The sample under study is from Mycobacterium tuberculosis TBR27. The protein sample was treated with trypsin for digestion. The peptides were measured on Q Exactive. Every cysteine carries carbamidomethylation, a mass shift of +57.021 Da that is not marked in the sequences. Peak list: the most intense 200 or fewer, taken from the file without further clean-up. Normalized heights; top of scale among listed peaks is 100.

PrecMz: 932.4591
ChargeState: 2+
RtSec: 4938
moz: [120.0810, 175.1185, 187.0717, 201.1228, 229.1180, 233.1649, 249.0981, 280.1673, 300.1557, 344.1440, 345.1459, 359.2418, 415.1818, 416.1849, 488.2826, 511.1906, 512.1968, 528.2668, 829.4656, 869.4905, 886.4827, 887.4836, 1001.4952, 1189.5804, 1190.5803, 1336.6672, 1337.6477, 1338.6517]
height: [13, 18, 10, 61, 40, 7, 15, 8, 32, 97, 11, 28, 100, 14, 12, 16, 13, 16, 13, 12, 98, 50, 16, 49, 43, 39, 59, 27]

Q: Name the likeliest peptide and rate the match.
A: DIDALFSTDGPMLEAIR
Probability correct: 0.99

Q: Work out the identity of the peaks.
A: 175.1185: y1 | 359.2418: y3 | 488.2826: y4 | 829.4656: y7 | 886.4827: y8 | 1001.4952: y9 | 1189.5804: y11 | 1336.6672: y12 | 229.1180: b2 | 344.1440: b3 | 415.1818: b4 | 528.2668: b5 | 201.1228: a2 | 187.0717: int(DA) | 300.1557: int(IDA) | 120.0810: immonium F | 345.1459: b3+i | 416.1849: b4+i | 887.4836: y8+i | 1190.5803: y11+i

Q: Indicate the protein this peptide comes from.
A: Nucleotidyl transferase of uncharacterized function (DUF2204) (ERS007679_00229, A0A655HPJ5), residues 528 to 544 (not unique: other genes encoding it, 11).

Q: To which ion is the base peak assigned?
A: The peak at m/z 415.1818 comes from b4, that is, the first 4 residues (DIDA), charge 1+.

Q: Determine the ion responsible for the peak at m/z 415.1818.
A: m/z 415.1818 is assigned as b4, that is, the first 4 residues (DIDA), charge 1+.

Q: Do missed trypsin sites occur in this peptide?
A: Zero.